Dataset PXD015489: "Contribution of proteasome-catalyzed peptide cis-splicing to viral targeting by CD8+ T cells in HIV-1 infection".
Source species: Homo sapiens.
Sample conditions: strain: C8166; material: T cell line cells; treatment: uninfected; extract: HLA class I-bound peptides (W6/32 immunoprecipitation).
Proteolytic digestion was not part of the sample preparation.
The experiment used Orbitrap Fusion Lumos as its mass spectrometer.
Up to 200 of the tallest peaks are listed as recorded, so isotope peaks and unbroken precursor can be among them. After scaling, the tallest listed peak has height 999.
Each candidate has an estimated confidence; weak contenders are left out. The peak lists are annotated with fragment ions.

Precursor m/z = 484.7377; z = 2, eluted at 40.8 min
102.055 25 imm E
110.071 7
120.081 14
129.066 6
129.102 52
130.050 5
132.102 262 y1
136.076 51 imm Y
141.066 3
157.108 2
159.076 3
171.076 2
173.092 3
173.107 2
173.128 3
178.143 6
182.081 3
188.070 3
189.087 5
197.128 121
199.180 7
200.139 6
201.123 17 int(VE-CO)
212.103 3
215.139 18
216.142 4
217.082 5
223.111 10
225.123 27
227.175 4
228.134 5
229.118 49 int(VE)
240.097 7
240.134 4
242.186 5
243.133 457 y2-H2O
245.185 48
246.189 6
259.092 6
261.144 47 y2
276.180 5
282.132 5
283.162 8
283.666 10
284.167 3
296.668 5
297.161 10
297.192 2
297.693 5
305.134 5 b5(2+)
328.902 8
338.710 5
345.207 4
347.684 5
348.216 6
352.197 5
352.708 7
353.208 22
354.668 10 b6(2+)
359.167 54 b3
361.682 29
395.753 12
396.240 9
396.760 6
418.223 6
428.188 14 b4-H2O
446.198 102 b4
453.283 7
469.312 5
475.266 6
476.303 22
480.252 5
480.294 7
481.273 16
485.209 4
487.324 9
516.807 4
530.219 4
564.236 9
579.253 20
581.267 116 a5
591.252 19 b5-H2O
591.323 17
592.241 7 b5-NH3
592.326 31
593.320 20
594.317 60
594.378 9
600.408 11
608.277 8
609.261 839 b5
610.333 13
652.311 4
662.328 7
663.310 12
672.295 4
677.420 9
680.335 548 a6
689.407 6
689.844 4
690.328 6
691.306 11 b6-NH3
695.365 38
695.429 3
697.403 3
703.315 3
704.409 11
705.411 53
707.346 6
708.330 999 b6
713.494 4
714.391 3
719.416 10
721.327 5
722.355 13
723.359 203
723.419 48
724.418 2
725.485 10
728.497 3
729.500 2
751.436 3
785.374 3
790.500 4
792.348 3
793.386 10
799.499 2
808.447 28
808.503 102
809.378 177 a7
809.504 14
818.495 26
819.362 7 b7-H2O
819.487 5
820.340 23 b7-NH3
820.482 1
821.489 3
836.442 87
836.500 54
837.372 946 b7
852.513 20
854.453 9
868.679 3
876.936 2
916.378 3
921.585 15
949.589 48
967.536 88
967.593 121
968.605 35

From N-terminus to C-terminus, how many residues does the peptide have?
It contains 8 residues.

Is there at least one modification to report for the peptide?
Nope.

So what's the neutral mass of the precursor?
Evaluating 2 × (m/z − 1.00728) gives 967.461 Da.

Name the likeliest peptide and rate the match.
RSDSYVEL (0.98)

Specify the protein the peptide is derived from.
Nuclear cap-binding protein subunit 2 (NCBP2, P52298), residues 10 to 17.